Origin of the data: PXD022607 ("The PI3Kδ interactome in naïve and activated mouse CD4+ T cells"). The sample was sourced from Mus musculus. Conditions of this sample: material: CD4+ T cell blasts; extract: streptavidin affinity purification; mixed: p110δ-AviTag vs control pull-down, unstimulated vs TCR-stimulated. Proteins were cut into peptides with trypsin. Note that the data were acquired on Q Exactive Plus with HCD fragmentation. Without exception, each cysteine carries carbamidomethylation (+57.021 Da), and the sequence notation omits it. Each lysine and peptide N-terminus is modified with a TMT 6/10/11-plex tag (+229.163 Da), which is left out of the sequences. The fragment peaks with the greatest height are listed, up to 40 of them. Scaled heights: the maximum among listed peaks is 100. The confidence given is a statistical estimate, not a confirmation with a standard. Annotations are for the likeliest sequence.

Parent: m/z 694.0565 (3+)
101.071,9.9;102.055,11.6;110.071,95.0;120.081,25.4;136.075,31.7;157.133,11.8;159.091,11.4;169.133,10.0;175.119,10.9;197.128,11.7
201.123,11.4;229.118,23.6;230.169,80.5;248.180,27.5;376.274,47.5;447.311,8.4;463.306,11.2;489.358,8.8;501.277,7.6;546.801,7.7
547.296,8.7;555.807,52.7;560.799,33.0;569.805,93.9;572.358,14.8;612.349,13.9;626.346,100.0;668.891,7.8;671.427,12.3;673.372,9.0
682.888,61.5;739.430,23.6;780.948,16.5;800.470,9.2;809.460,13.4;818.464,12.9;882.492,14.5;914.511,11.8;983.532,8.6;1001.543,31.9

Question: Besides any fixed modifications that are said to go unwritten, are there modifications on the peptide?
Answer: None.

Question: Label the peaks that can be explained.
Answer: 572.358 = b3, 671.427 = b4, 800.470 = b5, 914.511 = b6, 1001.543 = b7, 569.805 = b8^2, 626.346 = b9^2, 682.888 = b10^2, 739.430 = b11^2, 818.464 = b13^2, 882.492 = b15^2, 229.118 = y2-NH3, 983.532 = b7-H2O, 560.799 = b8-H2O^2, 780.948 = b12-H2O^2, 809.460 = b13-H2O^2, 101.071 = imm(Q), 102.055 = imm(E), 110.071 = imm(H), 230.169 = cleaved tag

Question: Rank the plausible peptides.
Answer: TIQVENSHLILTGAGALN
Match confidence: confident, 99%

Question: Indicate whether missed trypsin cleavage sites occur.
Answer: None present.

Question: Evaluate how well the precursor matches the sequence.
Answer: Theoretical m/z 694.0582; mass error -2.4 ppm.